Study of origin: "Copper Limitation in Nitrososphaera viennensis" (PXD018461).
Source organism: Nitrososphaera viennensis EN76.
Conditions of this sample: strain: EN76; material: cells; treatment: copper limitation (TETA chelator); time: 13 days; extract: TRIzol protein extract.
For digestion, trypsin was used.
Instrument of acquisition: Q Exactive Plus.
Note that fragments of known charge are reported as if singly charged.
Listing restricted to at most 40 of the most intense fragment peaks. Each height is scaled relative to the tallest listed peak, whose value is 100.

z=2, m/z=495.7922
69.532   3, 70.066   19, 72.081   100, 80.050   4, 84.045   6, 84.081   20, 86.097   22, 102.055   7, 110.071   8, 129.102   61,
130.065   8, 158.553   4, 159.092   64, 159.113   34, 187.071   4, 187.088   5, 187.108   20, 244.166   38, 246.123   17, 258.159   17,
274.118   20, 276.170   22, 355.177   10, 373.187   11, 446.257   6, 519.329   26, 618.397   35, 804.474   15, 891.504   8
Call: VSWVFKPK (confidence 99%)
Modifications: none
Calculated monoisotopic mass: 989.5698 Da
Matched intensity: 86%
Backbone bonds with an ion: 5 of 7
Protein match: Mannosyl-3-phosphoglycerate synthase (mngA, A0A060HDM7)
Protein positions: 203-210
Species: Nitrososphaera viennensis
Peak labels: 244.166 is y_2, 519.329 is y_4, 618.397 is y_5, 804.474 is y_6, 891.504 is y_7, 446.257 is y_7++, 187.108 is b_2, 373.187 is b_3, 129.102 is y_1-H2O, 355.177 is b_3-H2O, 159.113 is a_2, 246.123 is internal SW-CO, 274.118 is internal SW, 276.170 is internal FK, 70.066 is P immonium, 72.081 is V immonium, 84.081 is K-NH3 immonium, 159.092 is W immonium